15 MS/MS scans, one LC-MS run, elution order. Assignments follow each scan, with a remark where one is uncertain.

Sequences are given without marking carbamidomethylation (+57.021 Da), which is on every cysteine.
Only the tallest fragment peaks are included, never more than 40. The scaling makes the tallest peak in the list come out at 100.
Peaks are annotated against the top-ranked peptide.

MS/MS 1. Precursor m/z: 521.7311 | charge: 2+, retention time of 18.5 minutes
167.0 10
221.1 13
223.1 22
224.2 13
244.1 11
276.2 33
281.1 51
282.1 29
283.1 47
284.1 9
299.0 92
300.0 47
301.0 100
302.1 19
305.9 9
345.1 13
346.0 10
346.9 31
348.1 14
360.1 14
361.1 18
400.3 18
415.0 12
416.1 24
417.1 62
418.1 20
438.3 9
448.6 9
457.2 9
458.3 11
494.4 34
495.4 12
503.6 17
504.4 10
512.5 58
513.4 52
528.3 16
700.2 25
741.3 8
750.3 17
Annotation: 512.5 -> precursor-H2O++ | 276.2 -> y(2) | 700.2 -> y(6) | 400.3 -> b(4) or y(7)++ | 750.3 -> b(7)-NH3 | 528.3 -> y(4) | 244.1 -> b(2)
Proposed sequence: QDVGDHN[Deamidated]TR
Assignment confidence: 0.95
Mods: deamidation on N7
Elemental formula: C40H63N15O18

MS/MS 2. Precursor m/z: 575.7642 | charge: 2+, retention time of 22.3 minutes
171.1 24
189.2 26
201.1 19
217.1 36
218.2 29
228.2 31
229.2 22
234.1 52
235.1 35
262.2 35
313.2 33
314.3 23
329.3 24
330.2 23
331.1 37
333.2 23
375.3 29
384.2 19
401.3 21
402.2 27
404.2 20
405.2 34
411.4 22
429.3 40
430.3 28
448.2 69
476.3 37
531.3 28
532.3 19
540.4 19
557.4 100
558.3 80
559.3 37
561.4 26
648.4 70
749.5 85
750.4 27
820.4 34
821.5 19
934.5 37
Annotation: 749.5 -> y(7) | 648.4 -> y(6) | 448.2 -> y(4) | 934.5 -> y(9) | 331.1 -> b(3) | 217.1 -> b(2) | 820.4 -> y(8) | 313.2 -> b(3)-H2O | 218.2 -> y(2) | 375.3 -> y(7)++ | 402.2 -> b(4) | 750.4 -> y(7) 13C | 561.4 -> y(5) | 189.2 -> a(2) | 333.2 -> y(3) | 201.1 -> y(2)-NH3 | 821.5 -> y(8) 13C | 384.2 -> b(4)-H2O
Proposed sequence: TDNATSLN[Deamidated]DAK
Assignment confidence: 0.98
Mods: deamidation on N8
Elemental formula: C45H75N13O22

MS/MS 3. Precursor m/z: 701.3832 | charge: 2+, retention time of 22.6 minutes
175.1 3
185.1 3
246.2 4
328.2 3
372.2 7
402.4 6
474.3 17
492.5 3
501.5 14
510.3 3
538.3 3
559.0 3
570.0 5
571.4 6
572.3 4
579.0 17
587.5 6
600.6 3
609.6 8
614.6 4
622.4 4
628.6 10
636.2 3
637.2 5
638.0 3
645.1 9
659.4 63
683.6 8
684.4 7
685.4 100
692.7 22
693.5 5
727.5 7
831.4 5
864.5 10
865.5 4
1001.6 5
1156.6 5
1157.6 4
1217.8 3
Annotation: 692.7 -> precursor-H2O++ | 579.0 -> b(10)++ | 474.3 -> y(4) | 501.5 -> y(8)++ | 628.6 -> b(11)++ | 864.5 -> y(7) | 645.1 -> y(11)++ | 609.6 -> y(10)++ | 727.5 -> y(6) | 571.4 -> y(5) | 1001.6 -> y(8) | 1156.6 -> b(10) | 831.4 -> b(7) | 246.2 -> y(2) | 865.5 -> y(7) 13C | 1157.6 -> b(10) 13C | 510.3 -> a(5) | 1217.8 -> y(10) | 538.3 -> b(5) | 559.0 -> y(9)++ | 185.1 -> b(2)
Proposed sequence: IATDHHRPVEVK
Assignment confidence: 0.99
Mods: none
Elemental formula: C61H100N20O18
Peptide ends: one end was not made by the enzyme

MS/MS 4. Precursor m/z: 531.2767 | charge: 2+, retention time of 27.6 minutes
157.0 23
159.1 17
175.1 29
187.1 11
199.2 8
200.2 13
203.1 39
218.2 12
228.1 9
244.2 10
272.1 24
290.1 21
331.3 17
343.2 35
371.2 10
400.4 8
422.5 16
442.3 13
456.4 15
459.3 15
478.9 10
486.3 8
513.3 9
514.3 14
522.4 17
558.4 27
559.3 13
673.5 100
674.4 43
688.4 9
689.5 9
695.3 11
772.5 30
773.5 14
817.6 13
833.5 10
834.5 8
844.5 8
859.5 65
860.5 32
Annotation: 673.5 -> y(6) | 859.5 -> y(8) | 674.4 -> y(6) 13C | 203.1 -> b(2) | 860.5 -> y(8) 13C | 772.5 -> y(7) | 175.1 -> a(2) | 558.4 -> y(5) | 272.1 -> b(3)-H2O | 290.1 -> b(3) | 522.4 -> precursor-H2O++ | 331.3 -> y(3) | 459.3 -> y(4) | 773.5 -> y(7) 13C | 442.3 -> y(4)-NH3 | 559.3 -> y(5) 13C | 200.2 -> y(2)-H2O | 218.2 -> y(2) | 371.2 -> b(4)-H2O | 486.3 -> b(5)-H2O | 844.5 -> b(8)
Proposed sequence: SDSVDVQLAK
Assignment confidence: 0.99
Mods: none
Elemental formula: C44H76N12O18
Peptide ends: one end was not made by the enzyme

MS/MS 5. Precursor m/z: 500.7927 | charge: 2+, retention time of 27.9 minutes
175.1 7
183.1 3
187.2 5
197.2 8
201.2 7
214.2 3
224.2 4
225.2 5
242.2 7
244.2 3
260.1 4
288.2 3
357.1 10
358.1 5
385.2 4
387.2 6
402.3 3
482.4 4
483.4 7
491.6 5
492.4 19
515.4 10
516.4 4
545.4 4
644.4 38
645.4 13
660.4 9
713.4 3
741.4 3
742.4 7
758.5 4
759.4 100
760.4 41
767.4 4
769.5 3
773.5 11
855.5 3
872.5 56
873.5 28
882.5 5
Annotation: 759.4 -> y(6) | 872.5 -> y(7) | 760.4 -> y(6) 13C | 644.4 -> y(5) | 873.5 -> y(7) 13C | 645.4 -> y(5) 13C | 357.1 -> b(3) or b(6)++ | 515.4 -> y(4) | 742.4 -> y(6)-NH3 | 175.1 -> y(1) | 242.2 -> b(2) | 225.2 -> b(2)-NH3 | 385.2 -> y(3)-NH3 | 224.2 -> b(2)-H2O | 516.4 -> y(4) 13C | 402.3 -> y(3) | 288.2 -> y(2) | 214.2 -> a(2) | 713.4 -> b(6) | 741.4 -> y(6)-H2O | 855.5 -> y(7)-NH3
Proposed sequence: KLN[Deamidated]EINLR
Assignment confidence: 0.98
Mods: deamidation on N3
Elemental formula: C43H77N13O14

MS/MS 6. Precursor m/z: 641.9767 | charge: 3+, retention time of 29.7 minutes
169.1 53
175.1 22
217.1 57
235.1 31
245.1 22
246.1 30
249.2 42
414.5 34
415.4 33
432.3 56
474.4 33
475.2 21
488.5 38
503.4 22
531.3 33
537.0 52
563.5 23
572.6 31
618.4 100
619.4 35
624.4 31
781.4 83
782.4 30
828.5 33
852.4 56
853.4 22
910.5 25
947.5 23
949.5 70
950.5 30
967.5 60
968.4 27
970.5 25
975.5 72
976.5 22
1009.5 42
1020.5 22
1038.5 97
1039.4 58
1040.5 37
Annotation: 618.4 -> y(6) | 781.4 -> y(7) | 975.5 -> b(7) | 949.5 -> y(9) | 852.4 -> y(8) | 432.3 -> y(4) | 537.0 -> b(8)++ | 249.2 -> a(2) | 488.5 -> b(7)++ | 619.4 -> y(6) 13C | 828.5 -> b(6) | 531.3 -> y(5) | 572.6 -> b(9)++ | 950.5 -> y(9) 13C | 782.4 -> y(7) 13C | 246.1 -> y(2) | 563.5 -> b(9)-H2O++ | 947.5 -> a(7) | 175.1 -> y(1) | 853.4 -> y(8) 13C | 976.5 -> b(7) 13C
Proposed sequence: YIHHYNFPAYSVGEAR
Assignment confidence: 0.99
Mods: none
Elemental formula: C90H122N24O24

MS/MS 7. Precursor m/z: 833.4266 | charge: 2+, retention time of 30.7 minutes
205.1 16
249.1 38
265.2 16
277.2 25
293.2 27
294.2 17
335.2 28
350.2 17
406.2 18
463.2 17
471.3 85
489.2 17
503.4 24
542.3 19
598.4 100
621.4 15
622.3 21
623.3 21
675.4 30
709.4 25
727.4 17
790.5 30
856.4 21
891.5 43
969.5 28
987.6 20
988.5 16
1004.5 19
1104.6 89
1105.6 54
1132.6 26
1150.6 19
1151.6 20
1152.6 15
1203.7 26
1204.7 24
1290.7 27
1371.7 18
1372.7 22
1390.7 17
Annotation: 1104.6 -> y(11) | 1105.6 -> y(11) 13C | 675.4 -> y(7) | 335.2 -> b(3) | 1203.7 -> y(12) | 1204.7 -> y(12) 13C | 503.4 -> y(5) | 463.2 -> b(4)
Proposed sequence: NGYQVTITNGN[Deamidated]ASVVK
Assignment confidence: 0.65
Lower-ranked matches: NGYQVTITN[Deamidated]GNASVVK, 0.10

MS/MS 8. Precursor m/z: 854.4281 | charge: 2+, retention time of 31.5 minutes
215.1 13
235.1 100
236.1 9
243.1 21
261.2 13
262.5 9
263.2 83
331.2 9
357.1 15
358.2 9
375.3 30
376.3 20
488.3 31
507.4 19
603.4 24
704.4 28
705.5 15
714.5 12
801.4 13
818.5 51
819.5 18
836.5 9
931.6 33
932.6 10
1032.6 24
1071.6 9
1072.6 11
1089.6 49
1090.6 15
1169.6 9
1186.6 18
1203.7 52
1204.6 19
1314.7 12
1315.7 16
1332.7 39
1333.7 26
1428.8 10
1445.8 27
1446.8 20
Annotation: 235.1 -> a(2) | 263.2 -> b(2) | 1203.7 -> y(11) | 818.5 -> y(7) | 1089.6 -> y(10) | 1332.7 -> y(12) | 931.6 -> y(8) | 488.3 -> y(4) | 375.3 -> y(3) | 704.4 -> y(6) | 1445.8 -> y(13) | 603.4 -> y(5) | 1032.6 -> y(9) | 243.1 -> y(2)-H2O | 376.3 -> b(3) | 1446.8 -> y(13) 13C | 1204.6 -> y(11) 13C | 819.5 -> y(7) 13C | 1186.6 -> y(11)-NH3 | 1315.7 -> b(12)-H2O or y(12)-NH3 | 705.5 -> y(6) 13C | 357.1 -> y(3)-H2O | 1090.6 -> y(10) 13C | 261.2 -> y(2) | 801.4 -> y(7)-NH3 | 714.5 -> y(13)-H2O++ | 1314.7 -> y(12)-H2O | 1072.6 -> y(10)-NH3 | 1428.8 -> y(13)-NH3 | 932.6 -> y(8) 13C | 1071.6 -> y(10)-H2O
Proposed sequence: YVLENGTINTN[Deamidated]LNNK
Assignment confidence: 0.95
Mods: deamidation on N11
Elemental formula: C73H118N20O27

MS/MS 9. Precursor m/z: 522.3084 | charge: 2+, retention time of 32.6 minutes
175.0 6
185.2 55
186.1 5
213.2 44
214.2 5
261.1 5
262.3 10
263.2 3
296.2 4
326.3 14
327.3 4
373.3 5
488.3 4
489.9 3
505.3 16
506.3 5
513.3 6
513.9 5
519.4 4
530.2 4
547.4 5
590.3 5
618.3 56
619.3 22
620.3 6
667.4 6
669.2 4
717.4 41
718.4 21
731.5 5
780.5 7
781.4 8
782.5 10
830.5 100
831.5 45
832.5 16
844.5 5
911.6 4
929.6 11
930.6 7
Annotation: 185.2 -> a(2) | 831.5 -> y(7) | 213.2 -> b(2) | 619.3 -> y(5) | 718.4 -> y(6) | 832.5 -> y(7) 13C | 326.3 -> b(3) | 262.3 -> y(2) | 782.5 -> b(7) | 620.3 -> y(5) 13C | 175.0 -> y(1) | 373.3 -> y(3)-H2O | 488.3 -> y(4)-H2O
Proposed sequence: IVLVIN[Deamidated]ESR
Assignment confidence: 0.70

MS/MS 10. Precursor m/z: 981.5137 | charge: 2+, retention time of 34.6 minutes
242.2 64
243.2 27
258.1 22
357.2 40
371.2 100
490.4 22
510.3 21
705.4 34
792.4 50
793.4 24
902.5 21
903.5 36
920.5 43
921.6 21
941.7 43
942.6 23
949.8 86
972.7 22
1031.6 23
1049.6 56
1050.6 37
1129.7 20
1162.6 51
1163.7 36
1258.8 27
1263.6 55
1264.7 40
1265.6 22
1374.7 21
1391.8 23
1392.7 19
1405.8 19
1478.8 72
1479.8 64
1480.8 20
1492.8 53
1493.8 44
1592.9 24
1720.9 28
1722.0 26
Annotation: 371.2 -> b(3) | 1478.8 -> y(13) | 242.2 -> b(2) | 1479.8 -> y(13) 13C | 1049.6 -> y(9) | 1263.6 -> y(11) | 1162.6 -> y(10) | 792.4 -> y(7) | 920.5 -> y(8) | 1264.7 -> y(11) 13C | 1050.6 -> y(9) 13C | 1163.7 -> y(10) 13C | 903.5 -> y(8)-NH3 | 705.4 -> y(6) | 1720.9 -> y(15) | 1722.0 -> y(15) 13C | 793.4 -> y(7) 13C | 1031.6 -> y(9)-H2O | 1391.8 -> y(12) | 490.4 -> y(4) | 972.7 -> precursor-H2O++ | 921.6 -> y(8) 13C | 1374.7 -> y(12)-NH3 | 902.5 -> y(8)-H2O | 1392.7 -> y(12) 13C
Proposed sequence: LQELSQTLEQSSQELTK
Assignment confidence: 0.90
Mods: none
Elemental formula: C82H140N22O33

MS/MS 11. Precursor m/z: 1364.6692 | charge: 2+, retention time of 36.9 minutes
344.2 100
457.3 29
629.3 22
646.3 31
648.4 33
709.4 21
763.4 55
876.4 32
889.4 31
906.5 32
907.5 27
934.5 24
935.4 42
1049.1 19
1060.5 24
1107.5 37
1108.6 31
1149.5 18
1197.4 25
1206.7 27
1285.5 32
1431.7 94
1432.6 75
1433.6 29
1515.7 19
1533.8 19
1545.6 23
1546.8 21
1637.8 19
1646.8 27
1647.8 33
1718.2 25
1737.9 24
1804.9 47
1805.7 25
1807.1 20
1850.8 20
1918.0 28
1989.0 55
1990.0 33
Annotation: 344.2 -> b(3) | 1431.7 -> y(12) | 1432.6 -> y(12) 13C | 1989.0 -> y(18) | 763.4 -> y(5) | 1804.9 -> y(16) | 935.4 -> y(7) | 1107.5 -> y(9) | 1647.8 -> y(14) 13C | 648.4 -> y(4) | 1990.0 -> y(18) 13C | 906.5 -> b(9)-H2O | 1108.6 -> y(9) 13C | 457.3 -> b(4) | 1918.0 -> y(17) | 1206.7 -> y(10) | 1646.8 -> y(14) | 1805.7 -> y(16) 13C | 1545.6 -> y(13) | 1546.8 -> y(13) 13C
Proposed sequence: TNQIPSVALSATNPQVTAGN[Deamidated]DYYFR
Assignment confidence: 0.98
Mods: deamidation on N20
Elemental formula: C120H182N32O41

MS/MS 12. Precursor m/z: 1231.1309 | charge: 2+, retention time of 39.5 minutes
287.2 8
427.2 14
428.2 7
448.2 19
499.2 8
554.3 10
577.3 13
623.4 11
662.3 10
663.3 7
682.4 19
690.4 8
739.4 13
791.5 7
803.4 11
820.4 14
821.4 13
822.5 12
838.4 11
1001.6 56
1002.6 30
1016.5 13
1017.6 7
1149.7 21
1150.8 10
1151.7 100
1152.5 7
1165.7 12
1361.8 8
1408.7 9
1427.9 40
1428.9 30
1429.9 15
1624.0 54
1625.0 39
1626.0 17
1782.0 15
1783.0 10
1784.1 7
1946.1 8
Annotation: 1001.6 -> y(9) | 1624.0 -> y(15) | 1427.9 -> y(13) | 1625.0 -> y(15) 13C | 1002.6 -> y(9) 13C | 1428.9 -> y(13) 13C | 448.2 -> y(4) | 1782.0 -> y(17) | 820.4 -> b(8)-H2O | 577.3 -> y(5) | 1016.5 -> b(10)-H2O | 838.4 -> b(8) | 1783.0 -> y(17) 13C | 662.3 -> b(6)-H2O | 690.4 -> y(6) | 499.2 -> b(5)-H2O | 1361.8 -> b(13) | 287.2 -> b(3) | 791.5 -> y(7)
Proposed sequence: ANTETYGTPVPTEVPLTIEKGPF
Assignment confidence: 0.90
Mods: none
Elemental formula: C112H173N25O37
Peptide ends: one end was not made by the enzyme

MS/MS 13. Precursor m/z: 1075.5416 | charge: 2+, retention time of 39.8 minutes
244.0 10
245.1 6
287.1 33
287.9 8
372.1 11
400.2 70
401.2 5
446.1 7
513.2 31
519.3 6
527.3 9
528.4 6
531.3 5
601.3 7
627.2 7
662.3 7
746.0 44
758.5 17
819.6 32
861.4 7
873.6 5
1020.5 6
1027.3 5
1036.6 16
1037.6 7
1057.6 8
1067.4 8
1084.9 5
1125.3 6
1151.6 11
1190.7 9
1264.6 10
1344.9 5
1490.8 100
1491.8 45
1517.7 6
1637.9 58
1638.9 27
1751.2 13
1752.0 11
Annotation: 1490.8 -> y(12) | 400.2 -> b(3) | 1637.9 -> y(13) | 1491.8 -> y(12) 13C | 746.0 -> y(12)++ | 287.1 -> b(2) | 819.6 -> y(13)++ | 513.2 -> b(4) | 1638.9 -> y(13) 13C | 758.5 -> y(6) | 1036.6 -> y(8) | 372.1 -> a(3) | 1151.6 -> y(9) | 1264.6 -> y(10) | 1067.4 -> precursor-NH3++ | 1037.6 -> y(8) 13C | 519.3 -> y(8)++ | 401.2 -> b(3) 13C | 531.3 -> y(4) | 873.6 -> y(7)
Proposed sequence: [Carbamyl]-DQLIFPEIDYDKVEQVR
Assignment confidence: 0.80

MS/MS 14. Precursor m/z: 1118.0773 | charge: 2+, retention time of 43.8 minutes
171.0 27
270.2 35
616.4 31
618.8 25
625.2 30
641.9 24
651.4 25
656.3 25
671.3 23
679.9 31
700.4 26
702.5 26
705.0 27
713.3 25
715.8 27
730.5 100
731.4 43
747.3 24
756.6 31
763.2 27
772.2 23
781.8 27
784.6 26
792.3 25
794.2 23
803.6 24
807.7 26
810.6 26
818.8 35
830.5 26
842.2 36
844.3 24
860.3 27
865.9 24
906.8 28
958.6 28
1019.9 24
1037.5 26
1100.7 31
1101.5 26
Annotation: 730.5 -> y(6) | 731.4 -> y(6) 13C | 270.2 -> b(3) | 616.4 -> y(5)-NH3 | 958.6 -> y(8) | 171.0 -> b(2)
Proposed sequence: AVVVNMDAAELYEVPLMLEK at M+1
Assignment confidence: 0.65

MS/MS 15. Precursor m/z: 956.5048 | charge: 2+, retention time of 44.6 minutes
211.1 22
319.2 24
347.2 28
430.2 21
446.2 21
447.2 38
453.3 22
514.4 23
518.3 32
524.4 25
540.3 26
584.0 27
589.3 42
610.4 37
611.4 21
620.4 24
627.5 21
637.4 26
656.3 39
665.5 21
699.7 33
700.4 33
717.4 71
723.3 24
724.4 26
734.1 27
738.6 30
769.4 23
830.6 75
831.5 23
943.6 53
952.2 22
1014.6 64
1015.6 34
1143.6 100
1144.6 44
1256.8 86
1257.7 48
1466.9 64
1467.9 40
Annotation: 1143.6 -> y(11) | 1256.8 -> y(12) | 830.6 -> y(8) | 717.4 -> y(7) | 1466.9 -> y(14) | 1014.6 -> y(10) | 943.6 -> y(9) | 1257.7 -> y(12) 13C | 1144.6 -> y(11) 13C | 589.3 -> y(6) | 1467.9 -> y(14) 13C | 656.3 -> b(7) | 447.2 -> y(4) | 1015.6 -> y(10) 13C | 518.3 -> y(5) | 734.1 -> y(14)++ | 319.2 -> y(3) | 831.5 -> y(8) 13C | 769.4 -> b(8) | 446.2 -> b(5) | 430.2 -> y(4)-NH3
Proposed sequence: VSGDSPIIEALIQAAQN[Deamidated]GK
Assignment confidence: 0.90
Mods: deamidation on N17
Elemental formula: C82H138N22O30

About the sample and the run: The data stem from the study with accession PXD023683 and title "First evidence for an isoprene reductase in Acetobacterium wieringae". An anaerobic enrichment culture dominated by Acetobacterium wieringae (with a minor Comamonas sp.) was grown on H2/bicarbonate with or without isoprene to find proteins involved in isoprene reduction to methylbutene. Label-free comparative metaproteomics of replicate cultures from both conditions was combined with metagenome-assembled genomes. Conditions of this sample: organism: enrichment culture (Acetobacterium wieringae and Comamonas sp.); material: cells; medium: H2/bicarbonate minimal medium; treatment: isoprene; time: 10 days. The peptides come from proteins digested with trypsin. The fragmentation method was HCD, and the measurements were made on Orbitrap Fusion Lumos. MS2 resolution: low (0.5 m/z tolerance).